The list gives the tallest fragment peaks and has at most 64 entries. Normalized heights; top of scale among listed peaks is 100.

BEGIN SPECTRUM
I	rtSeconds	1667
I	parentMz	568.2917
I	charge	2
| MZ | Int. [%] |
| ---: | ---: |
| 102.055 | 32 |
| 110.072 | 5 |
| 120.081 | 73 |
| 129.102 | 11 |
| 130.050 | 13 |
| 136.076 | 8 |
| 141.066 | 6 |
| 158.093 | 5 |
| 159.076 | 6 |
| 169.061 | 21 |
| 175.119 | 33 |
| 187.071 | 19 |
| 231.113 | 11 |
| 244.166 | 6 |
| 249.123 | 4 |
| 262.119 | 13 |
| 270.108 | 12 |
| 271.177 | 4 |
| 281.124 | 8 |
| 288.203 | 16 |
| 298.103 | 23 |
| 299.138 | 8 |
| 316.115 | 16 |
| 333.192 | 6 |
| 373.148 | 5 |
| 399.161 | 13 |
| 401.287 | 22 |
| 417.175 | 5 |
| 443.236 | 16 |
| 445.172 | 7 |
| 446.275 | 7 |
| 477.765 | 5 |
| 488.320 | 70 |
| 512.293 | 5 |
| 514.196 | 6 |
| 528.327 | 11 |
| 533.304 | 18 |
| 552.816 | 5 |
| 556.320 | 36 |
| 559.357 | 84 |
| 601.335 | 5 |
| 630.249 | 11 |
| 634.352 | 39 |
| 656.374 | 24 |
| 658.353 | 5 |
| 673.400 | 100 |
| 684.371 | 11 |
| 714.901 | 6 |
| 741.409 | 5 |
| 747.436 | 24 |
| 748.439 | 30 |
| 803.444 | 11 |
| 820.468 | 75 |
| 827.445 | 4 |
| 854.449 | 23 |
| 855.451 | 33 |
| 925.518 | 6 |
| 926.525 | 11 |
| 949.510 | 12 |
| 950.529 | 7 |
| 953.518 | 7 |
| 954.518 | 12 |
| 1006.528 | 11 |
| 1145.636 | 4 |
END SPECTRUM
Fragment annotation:
- y1, 175.12
- y2, 288.20
- y3, 401.29
- y4, 488.32
- y5, 559.36
- y6, 673.40
- y7, 820.47
- y8, 949.51
- y9, 1006.53
- b2, 187.07
- b3, 316.12
- y1-NH3, 158.09
- y2-NH3, 271.18
- y6-NH3, 656.37
- y7-NH3, 803.44
- b2-H2O, 169.06
- b3-H2O, 298.10
- b4-H2O, 445.17
- b6-H2O, 630.25
- a1, 102.06
- a2, 159.08
- internal-FN, 262.12
- Imm-F, 120.08
Best hit: EGEFNASLLR
Certainty: very high, 99%
Formula: C49H78N14O17
Calculated mass: 1134.5669 Da
Mass error: +1.7 ppm
Share of listed intensity explained: 60%
Bonds covered: 9 of 9
Species: Akkermansia muciniphila
Precursor neutral mass: 1134.569 Da
Looks chimeric with: RANTIPSNVLTSISAR (3+), giving b4 443.24, y4 446.28, y5 533.30, b5 556.32, y6 634.35, y7 747.44, b8 854.45, b9 953.52

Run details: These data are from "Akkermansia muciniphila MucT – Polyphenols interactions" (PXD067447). Biological source: Akkermansia muciniphila ATCC BAA-835. Conditions of this sample: strain: MucT (ATCC BAA-835); material: cells; medium: basal medium; treatment: vehicle control; time: 12 h. Proteins were digested with trypsin. Fragmentation was carried out by HCD, with Orbitrap Exploris 480 as the instrument.